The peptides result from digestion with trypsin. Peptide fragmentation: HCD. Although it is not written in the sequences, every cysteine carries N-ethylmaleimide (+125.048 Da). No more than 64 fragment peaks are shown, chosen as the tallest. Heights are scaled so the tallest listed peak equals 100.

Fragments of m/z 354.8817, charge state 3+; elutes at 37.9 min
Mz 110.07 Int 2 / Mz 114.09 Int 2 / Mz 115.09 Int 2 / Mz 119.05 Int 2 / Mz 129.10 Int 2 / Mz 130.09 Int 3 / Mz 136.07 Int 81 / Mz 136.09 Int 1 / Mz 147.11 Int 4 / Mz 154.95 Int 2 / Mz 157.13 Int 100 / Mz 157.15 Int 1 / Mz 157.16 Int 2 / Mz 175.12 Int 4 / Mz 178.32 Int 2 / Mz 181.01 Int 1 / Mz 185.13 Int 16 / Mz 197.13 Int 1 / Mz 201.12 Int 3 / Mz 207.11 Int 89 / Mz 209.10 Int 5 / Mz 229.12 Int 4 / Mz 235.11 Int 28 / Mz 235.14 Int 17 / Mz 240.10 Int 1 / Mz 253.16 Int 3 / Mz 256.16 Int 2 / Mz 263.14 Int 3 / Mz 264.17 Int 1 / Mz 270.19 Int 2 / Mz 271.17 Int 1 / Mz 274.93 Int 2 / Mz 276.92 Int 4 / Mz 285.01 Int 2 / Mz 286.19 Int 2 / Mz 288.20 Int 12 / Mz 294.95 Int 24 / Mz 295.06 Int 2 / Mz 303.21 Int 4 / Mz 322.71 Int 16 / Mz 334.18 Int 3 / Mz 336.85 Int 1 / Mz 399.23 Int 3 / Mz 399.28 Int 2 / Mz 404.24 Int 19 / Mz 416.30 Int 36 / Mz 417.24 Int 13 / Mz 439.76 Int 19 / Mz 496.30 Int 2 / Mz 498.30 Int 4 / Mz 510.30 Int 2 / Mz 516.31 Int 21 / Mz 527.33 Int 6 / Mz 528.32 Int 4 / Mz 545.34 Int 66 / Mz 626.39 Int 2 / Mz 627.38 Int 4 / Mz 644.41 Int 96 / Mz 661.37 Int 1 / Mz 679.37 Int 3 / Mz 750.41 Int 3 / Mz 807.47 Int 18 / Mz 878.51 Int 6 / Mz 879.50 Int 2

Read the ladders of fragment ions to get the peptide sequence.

Since the precursor at m/z 354.8817 has charge 3+, its neutral mass is 1061.623 Da.

y series read C-terminus first; origin at water plus a proton (19.018):
y1 147.11: +128.09 = K
y2 303.21: +156.10 = R
y3 416.30: +113.09 = L/I
y4 545.34: +129.04 = E
y5 644.41: +99.07 = V
y6 807.47: +163.06 = Y
y7 878.51: +71.04 = A
Subtracting the last y ion from MH+: 184.12 = maybe A + L/I; order not shown

b series from the N-terminal end, starting value H+ (1.007):
b2 185.13: +184.12 = maybe A + L/I; order not shown
b3 256.16: +71.03 = A

The steps fix {184.12}AYVELRK, where a mass stands for residues that they leave open. L is written for L/I.

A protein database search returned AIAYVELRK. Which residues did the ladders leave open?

Gap 184.12 -> AI (184.121)
Total: 1061.623 Da calculated, 1061.623 Da from the precursor.

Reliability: 0.99
Annotation: 129.10 [y1-H2O+] | 130.09 [y1-NH3+] | 136.07 [imm. Y] | 147.11 [y1+] | 157.13 [a2+] | 185.13 [b2+] | 201.12 [internal VE-CO] | 207.11 [internal AY-CO] | 229.12 [internal VE] | 235.11 [internal AY] | 235.14 [internal YV-CO] | 256.16 [b3+] | 263.14 [internal YV] | 264.17 [y4-H2O++] | 270.19 [internal LR] | 286.19 [y2-NH3+] | 303.21 [y2+] | 322.71 [y5++] | 334.18 [internal AYV] | 399.23 [internal ELR] | 404.24 [y6++] | 416.30 [y3+] | 439.76 [y7++] | 496.30 [y8++] | 498.30 [internal VELR] | 527.33 [y4-H2O+] | 545.34 [y4+] | 626.39 [y5-H2O+] | 627.38 [y5-NH3+] | 644.41 [y5+] | 807.47 [y6+] | 878.51 [y7+]